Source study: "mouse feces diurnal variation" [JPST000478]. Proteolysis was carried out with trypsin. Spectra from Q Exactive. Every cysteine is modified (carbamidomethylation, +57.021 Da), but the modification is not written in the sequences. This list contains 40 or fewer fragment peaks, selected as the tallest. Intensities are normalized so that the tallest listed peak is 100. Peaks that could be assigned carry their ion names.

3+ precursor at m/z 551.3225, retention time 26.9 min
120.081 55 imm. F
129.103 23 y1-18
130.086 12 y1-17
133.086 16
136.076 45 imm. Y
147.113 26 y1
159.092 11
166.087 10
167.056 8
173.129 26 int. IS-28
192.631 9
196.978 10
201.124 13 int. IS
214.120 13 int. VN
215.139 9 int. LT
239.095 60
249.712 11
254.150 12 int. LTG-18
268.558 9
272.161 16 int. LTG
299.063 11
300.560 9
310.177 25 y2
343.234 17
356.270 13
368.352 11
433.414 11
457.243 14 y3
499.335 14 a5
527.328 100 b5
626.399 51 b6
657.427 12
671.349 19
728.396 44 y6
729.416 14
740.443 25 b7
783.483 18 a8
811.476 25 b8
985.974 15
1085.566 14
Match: RISGIVNALTGIFYK
Confidence: very high
Intensity explained: 66%
Bond coverage: 8 of 14
Measured neutral mass: 1650.946 Da
Order not fixed by the main ion series: R1-I5, T10-I12